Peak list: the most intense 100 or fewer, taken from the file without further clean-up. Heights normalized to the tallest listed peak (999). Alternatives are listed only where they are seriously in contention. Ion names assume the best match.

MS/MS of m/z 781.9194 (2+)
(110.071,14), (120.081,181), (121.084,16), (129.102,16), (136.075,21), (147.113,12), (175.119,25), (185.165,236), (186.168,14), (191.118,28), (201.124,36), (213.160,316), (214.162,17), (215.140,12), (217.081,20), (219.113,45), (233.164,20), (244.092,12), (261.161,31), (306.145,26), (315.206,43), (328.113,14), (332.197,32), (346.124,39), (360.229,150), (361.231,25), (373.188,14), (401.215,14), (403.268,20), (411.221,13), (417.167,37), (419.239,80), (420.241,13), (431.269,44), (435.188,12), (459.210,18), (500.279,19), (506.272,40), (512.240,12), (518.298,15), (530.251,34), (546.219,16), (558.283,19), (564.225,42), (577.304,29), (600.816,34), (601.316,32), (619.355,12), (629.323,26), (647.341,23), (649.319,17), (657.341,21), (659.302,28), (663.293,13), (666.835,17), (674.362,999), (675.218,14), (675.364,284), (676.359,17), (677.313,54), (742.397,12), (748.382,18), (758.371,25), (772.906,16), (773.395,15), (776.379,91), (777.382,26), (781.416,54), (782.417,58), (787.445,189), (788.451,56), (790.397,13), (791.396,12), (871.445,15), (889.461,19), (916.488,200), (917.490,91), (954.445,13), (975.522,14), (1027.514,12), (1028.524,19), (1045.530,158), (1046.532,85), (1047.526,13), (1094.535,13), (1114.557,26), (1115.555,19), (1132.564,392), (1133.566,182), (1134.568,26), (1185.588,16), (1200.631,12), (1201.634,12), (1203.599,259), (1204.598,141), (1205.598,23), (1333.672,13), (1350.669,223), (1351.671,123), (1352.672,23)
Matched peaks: 175.12: y1, 419.24: y3, 506.27: y4, 577.30: y5, 674.36: y6, 787.45: y7, 916.49: y8, 1045.53: y9, 1132.56: y10, 1203.60: y11, 1350.67: y12, 213.16: b2, 360.23: b3, 431.27: b4, 518.30: b5, 647.34: b6, 776.38: b7, 889.46: b8, 657.34: y6-NH3, 1027.51: y9-H2O, 1114.56: y10-H2O, 1185.59: y11-H2O, 666.84: y12-H2O²⁺, 629.32: b6-H2O, 758.37: b7-H2O, 185.17: a2, 403.27: a4, 748.38: a7, 772.91: precursor-H2O²⁺, 773.40: precursor-NH3²⁺, 191.12: internal FA-CO, 217.08: internal SE, 219.11: internal FA, 233.16: internal LF-CO, 261.16: internal LF, 306.15: internal FAS, 328.11: internal SEE-H2O, 332.20: internal LFA, 346.12: internal SEE, 411.22: internal EIPA, 435.19: internal FASE, 459.21: internal SEEI, 120.08: F immonium, 121.08: F immonium M+1, 186.17: a2 M+1, 214.16: b2 M+1, 361.23: b3 M+1, 420.24: y3 M+1, 675.36: y6 M+1, 777.38: b7 M+1, 788.45: y7 M+1, 917.49: y8 M+1, 1046.53: y9 M+1, 1047.53: y9 M+2, 1115.56: y10-H2O M+1, 1133.57: y10 M+1, 1134.57: y10 M+2, 1204.60: y11 M+1, 1205.60: y11 M+2, 1351.67: y12 M+1, 1352.67: y12 M+2
Best candidate: VLFASEEIPASPFR (0.99)
Modified residues: none; Chemical formula: C73H111N17O21; Calculated mass: 1561.8140 Da; Error: +6.5 ppm; Explained intensity: 86%; Cleavages seen: 11 of 13; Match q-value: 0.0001; Measured neutral mass: 1561.824 Da; Order not fixed by the main ion series: V1-L2, P12-F13

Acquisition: The sample material stems from Rattus norvegicus. Sample details: strain: BXH6 recombinant inbred; material: liver; genotype: Tuft1 nonsense mutant. Peptides were generated by digestion with trypsin. Note that the data were acquired on Orbitrap Exploris 480 with HCD fragmentation.